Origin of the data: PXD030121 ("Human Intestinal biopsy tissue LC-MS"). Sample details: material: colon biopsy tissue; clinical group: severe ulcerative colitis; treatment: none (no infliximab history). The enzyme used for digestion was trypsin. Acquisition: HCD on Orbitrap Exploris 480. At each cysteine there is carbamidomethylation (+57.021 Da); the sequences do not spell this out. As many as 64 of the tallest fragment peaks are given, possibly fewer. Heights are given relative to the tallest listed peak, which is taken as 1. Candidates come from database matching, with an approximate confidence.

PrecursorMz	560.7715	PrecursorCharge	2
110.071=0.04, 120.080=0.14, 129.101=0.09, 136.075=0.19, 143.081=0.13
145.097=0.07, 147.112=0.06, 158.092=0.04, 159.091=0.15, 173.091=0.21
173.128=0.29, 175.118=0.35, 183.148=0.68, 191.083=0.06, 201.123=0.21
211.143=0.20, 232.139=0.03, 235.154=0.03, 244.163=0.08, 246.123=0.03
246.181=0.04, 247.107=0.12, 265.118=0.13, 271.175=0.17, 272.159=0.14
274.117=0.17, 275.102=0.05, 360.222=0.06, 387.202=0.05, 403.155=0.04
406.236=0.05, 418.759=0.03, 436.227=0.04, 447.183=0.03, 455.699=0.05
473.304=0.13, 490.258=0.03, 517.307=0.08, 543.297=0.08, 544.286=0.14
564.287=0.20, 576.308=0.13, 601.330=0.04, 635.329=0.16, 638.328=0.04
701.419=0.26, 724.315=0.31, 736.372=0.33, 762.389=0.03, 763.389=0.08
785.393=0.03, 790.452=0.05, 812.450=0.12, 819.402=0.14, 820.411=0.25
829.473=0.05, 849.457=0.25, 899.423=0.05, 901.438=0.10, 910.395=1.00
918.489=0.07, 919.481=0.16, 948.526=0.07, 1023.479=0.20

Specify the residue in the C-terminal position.
Arginine, R.

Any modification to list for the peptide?
None.

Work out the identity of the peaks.
mz,ion
120.080,Imm-F
158.092,y(1)-NH3
159.091,Imm-W
175.118,y(1)
183.148,a(2)
211.143,b(2)
436.227,y(3)
447.183,y(6)-NH3²⁺
455.699,y(6)²⁺
564.287,y(4)
724.315,y(5)
910.395,y(6)
1023.479,y(7)

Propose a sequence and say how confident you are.
1) PIWCQNFR | very strong, 99%

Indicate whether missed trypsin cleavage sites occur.
Zero missed sites.

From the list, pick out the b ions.
b2.